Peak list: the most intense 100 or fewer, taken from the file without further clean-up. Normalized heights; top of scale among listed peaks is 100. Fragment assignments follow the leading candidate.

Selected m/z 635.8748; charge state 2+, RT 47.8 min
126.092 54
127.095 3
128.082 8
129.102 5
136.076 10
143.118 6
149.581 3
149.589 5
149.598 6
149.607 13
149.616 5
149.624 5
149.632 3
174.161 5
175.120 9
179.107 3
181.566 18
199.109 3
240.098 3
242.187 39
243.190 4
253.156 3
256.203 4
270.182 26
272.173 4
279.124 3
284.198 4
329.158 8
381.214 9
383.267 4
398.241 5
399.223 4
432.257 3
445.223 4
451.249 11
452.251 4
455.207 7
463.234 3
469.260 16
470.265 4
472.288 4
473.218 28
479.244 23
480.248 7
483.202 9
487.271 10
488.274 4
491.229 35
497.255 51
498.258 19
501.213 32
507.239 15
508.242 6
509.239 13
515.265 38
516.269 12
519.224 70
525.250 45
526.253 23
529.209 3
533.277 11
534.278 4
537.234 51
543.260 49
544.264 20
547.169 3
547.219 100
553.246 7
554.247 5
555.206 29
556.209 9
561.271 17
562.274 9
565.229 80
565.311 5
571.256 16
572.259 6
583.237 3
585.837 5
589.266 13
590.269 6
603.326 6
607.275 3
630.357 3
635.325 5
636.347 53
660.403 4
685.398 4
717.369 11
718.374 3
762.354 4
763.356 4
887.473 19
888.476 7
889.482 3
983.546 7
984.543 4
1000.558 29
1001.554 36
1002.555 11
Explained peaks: nothing assigned
Peptide candidates: unknown
Precursor neutral mass: 1269.735 Da

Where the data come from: The sample under study is from Saccharomyces cerevisiae. Sample conditions: material: cells; medium: medium lacking leucine and uracil. The digesting enzyme was trypsin. Fragment spectra were generated by HCD and measured on Orbitrap Eclipse.